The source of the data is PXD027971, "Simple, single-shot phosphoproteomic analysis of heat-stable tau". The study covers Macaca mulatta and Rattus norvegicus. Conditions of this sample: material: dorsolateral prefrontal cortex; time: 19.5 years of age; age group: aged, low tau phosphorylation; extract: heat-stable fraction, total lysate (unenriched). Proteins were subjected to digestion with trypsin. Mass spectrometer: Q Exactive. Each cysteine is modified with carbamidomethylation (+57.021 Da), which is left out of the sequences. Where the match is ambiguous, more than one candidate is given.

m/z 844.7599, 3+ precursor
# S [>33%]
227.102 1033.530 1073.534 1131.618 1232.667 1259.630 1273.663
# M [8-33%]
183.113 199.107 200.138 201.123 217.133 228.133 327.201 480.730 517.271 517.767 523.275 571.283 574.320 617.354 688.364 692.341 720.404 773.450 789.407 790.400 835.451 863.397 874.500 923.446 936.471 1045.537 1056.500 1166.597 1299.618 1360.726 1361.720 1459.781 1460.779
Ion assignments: 183.113 (b2-H2O) | 201.123 (b2) | 517.271 (y9 2+) | 574.320 (y5) | 688.364 (y6) | 692.341 (internal PSQEHL) | 789.407 (y7) | 790.400 (b15-NH3 2+) | 936.471 (y8) | 1033.530 (y9) | 1166.597 (y21 2+) | 1259.630 (y11) | 1273.663 (b12)
Sequence: VTPSQEHLNGPLPEPFTNGEIQK
Estimated confidence: fairly confident
Chemical formula: C112H174N30O37; Calculated monoisotopic mass: 2531.2656 Da; Precursor error: -3.1 ppm; Bond coverage: 7 of 22; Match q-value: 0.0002; Residues the ladder does not order: V1-T2, P3-L12, P13-E14, G19-K23